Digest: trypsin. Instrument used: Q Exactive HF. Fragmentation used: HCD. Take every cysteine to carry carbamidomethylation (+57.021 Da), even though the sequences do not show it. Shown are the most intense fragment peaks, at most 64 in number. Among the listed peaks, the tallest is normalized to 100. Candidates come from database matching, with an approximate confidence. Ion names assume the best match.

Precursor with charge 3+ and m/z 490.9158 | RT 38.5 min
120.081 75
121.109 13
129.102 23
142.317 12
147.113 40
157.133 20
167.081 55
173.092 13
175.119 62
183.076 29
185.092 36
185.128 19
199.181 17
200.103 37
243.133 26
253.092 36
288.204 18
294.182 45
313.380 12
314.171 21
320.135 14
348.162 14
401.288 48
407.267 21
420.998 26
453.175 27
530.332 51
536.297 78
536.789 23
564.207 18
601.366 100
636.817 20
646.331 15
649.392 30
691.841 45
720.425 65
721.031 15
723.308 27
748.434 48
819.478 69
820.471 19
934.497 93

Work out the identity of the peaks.
  120.081 immonium F
  175.119 y1
  183.076 b2-NH3
  200.103 b2
  243.133 internal EL
  253.092 internal HD
  288.204 y2
  314.171 internal AEL
  401.288 y3
  453.175 internal AEHD
  530.332 y4
  601.366 y5
  691.841 y12-NH3++
  723.308 b7
  748.434 y6
  819.478 y7
  934.497 y8

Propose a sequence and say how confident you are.
AQAEHDAFAELLR (confidence 99%)

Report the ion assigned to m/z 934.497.
mz=934.497; ion=y8; description=the last 8 residues (DAFAELLR), charge 1+

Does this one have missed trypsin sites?
It has none.

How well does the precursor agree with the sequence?
With a calculated m/z of 490.9160, the error comes to -0.5 ppm.